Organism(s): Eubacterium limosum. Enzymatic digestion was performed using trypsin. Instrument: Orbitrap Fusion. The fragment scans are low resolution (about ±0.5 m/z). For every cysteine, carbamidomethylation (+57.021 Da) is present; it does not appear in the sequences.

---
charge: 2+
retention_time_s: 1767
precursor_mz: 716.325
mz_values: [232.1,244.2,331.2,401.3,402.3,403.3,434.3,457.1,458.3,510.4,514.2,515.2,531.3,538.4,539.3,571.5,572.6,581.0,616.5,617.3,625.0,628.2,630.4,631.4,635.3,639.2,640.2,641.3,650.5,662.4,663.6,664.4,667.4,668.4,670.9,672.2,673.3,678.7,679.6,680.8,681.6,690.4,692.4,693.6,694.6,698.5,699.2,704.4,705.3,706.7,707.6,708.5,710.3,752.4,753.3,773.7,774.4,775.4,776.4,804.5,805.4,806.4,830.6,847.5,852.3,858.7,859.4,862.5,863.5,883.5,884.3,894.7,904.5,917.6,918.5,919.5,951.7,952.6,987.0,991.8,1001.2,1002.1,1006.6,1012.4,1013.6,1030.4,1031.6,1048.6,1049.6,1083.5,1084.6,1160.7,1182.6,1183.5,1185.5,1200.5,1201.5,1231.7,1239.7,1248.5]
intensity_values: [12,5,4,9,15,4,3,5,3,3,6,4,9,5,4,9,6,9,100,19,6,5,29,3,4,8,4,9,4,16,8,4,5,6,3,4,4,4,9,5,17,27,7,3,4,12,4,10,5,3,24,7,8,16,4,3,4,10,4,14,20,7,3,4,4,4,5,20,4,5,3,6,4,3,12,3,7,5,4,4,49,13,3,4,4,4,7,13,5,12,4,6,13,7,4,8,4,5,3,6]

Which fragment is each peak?
232.1 is y2; 331.2 is y3; 402.3 is y4; 531.3 is y5; 662.4 is y6; 775.4 is y7; 904.5 is y8; 616.5 is y11++; 1030.4 is b9; 1200.5 is b11; 514.2 is y5-NH3; 639.2 is b6-H2O; 752.4 is b7-H2O; 1012.4 is b9-H2O; 1083.5 is b10-H2O; 1182.6 is b11-H2O; 707.6 is precursor-H2O++; 403.3 is y4 iso1; 640.2 is b6-H2O iso1; 663.6 is y6 iso1; 753.3 is b7-H2O iso1; 776.4 is y7 iso1; 1084.6 is b10-H2O iso1; 1183.5 is b11-H2O iso1; 1201.5 is b11 iso1

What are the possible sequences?
EAPDDEIMEAVGR, probability 99%